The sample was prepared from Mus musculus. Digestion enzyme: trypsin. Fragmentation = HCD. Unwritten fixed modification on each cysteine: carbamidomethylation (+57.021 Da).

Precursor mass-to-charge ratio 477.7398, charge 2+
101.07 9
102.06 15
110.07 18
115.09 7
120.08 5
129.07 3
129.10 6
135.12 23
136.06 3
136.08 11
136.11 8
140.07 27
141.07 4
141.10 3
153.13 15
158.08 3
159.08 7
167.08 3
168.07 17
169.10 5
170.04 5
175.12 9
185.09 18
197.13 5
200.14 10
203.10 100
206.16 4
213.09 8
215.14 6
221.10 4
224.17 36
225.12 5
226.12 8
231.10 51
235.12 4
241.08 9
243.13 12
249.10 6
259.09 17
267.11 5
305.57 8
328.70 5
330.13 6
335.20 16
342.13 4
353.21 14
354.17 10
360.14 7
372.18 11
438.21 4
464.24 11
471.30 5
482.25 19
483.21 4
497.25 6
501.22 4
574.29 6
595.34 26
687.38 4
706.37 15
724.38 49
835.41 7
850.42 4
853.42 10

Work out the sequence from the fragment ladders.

From precursor m/z 477.7398 and charge 2+, the neutral mass comes to 953.465 Da.

y series, reading in from the C-terminus, initial value water plus a proton (19.018):
y1 153.13: +134.11 = K(+6.02)
y2 224.17: +71.04 = A
y3 353.21: +129.04 = E
y4 482.25: +129.04 = E
y5 595.34: +113.09 = L/I
y6 724.38: +129.04 = E
y7 853.42: +129.04 = E
What is left from the last y ion to MH+: 101.05 = T

For the b series, read from the N-terminus and start from a proton (1.007):
b2 231.10: +230.09 = tentatively E + T, or M + V, order unknown
b3 360.14: +129.04 = E

So the match is TEELEEAK(+6), and its mass works out to 953.465 Da. The ladders do not distinguish L from I.

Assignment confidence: very high, 99%
What each peak is:
* 153.13 = y1
* 224.17 = y2
* 353.21 = y3
* 482.25 = y4
* 595.34 = y5
* 724.38 = y6
* 853.42 = y7
* 231.10 = b2
* 360.14 = b3
* 135.12 = y1-18
* 136.11 = y1-17
* 206.16 = y2-18
* 335.20 = y3-18
* 464.24 = y4-18
* 706.37 = y6-18
* 835.41 = y7-18
* 213.09 = b2-18
* 342.13 = b3-18
* 203.10 = a2
* 215.14 = internal EL-28
* 225.12 = internal EL-18
* 241.08 = internal EE-18
* 243.13 = internal EL
* 259.09 = internal EE
* 330.13 = internal EEA
* 354.17 = internal EEL-18
* 372.18 = internal EEL
* 501.22 = internal EELE
* 102.06 = Imm-E